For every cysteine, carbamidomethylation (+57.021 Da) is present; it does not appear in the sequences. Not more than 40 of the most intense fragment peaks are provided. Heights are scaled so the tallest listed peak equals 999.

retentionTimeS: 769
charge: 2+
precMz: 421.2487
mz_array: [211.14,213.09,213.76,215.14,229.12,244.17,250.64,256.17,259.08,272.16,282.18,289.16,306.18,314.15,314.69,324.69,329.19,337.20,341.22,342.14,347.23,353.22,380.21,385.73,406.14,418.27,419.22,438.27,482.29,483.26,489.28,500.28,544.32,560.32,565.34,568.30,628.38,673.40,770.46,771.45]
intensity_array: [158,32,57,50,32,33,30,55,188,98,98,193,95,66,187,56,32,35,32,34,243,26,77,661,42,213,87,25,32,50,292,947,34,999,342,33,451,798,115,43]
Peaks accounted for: 289.16 is y_3, 489.28 is y_4, 560.32 is y_5, 673.40 is y_6, 337.20 is y_6(2+), 770.46 is y_7, 385.73 is y_7(2+), 282.18 is b_3, 353.22 is b_4, 211.14 is int PL, 244.17 is int AK[Lactyl]-CO, 272.16 is int AK[Lactyl]
Candidate: APLAK[Lactyl]GGR
How sure: 0.75
Measured neutral mass: 840.483 Da

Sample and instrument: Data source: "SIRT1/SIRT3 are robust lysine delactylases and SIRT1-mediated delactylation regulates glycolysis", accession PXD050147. This one is from Homo sapiens. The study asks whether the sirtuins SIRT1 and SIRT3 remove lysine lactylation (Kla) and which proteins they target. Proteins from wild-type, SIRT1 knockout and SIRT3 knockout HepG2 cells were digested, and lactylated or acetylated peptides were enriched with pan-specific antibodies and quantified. Sample conditions: strain: HepG2; material: cells; health: hepatoblastoma; genotype: wild type; extract: lysine lactylation peptide enrichment (pan anti-Kla). Digested with trypsin. The fragmentation method was HCD, and the measurements were made on Q Exactive HF.